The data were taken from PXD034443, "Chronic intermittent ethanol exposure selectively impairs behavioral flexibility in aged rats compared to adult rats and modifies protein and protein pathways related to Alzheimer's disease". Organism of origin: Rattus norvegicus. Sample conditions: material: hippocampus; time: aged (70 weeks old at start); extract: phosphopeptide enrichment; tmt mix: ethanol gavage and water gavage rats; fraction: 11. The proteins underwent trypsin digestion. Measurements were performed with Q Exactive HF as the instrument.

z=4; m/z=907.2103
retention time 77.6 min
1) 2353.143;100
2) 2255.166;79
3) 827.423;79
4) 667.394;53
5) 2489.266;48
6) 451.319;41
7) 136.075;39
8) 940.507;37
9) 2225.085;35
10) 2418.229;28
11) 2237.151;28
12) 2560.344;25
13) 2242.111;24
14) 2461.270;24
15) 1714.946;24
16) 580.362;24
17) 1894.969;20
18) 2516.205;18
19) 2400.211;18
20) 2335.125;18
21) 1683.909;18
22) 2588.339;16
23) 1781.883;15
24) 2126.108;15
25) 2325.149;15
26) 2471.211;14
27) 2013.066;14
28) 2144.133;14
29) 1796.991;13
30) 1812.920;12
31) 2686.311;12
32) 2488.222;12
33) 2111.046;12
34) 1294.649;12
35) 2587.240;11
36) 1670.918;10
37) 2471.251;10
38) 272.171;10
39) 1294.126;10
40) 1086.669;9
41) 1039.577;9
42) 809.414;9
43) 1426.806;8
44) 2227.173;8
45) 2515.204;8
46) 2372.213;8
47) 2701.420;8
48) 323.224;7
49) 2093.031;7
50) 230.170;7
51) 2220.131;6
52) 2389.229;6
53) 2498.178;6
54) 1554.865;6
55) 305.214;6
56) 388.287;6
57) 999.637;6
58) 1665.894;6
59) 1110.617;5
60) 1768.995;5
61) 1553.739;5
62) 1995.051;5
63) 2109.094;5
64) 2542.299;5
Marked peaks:
451.319: y1 +K(tmtpro)
580.362: y2 +E
667.394: y3 +S
827.423: y4 +C(cam)
940.507: y5 +I
1039.577: y6 +V
1110.617: y7 +A
999.637: b6
1086.669: b7 +S
1781.883: b13
1894.969: b14 +I
2111.046: b16 +SE
2225.085: b17 +N
2353.143: b18 +Q
2516.205: b19 +Y
2587.240: b20 +A
1294.126: b20^2
2686.311: b21 +V
809.414: y4-18
1426.806: b11-98
1554.865: b12-98
1683.909: b13-98
1796.991: b14-98
2013.066: b16-98
2093.031: b16-18
2255.166: b18-98
2335.125: b18-18
2418.229: b19-98
2498.178: b19-18
2489.266: b20-98
2588.339: b21-98
2701.420: b22-98
2325.149: a18
2488.222: a19
136.075: imm Y
305.214: tag ion
Sequences that fit:
#1 (tmtpro)-RRPVSVSPSSS(ph)QEISENQYAVIC(cam)SEK(tmtpro) (40%)
#2 (tmtpro)-RRPVSVSPSS(ph)SQEISENQYAVIC(cam)SEK(tmtpro) (30%)
#3 (tmtpro)-RRPVSVSPS(ph)SSQEISENQYAVIC(cam)SEK(tmtpro) (25%)
From protein: Syntaxin-binding protein 5 (Stxbp5, Q9WU70) | Position in protein: 897-922 | Taxon: Rattus norvegicus | Precursor neutral mass: 3624.812 Da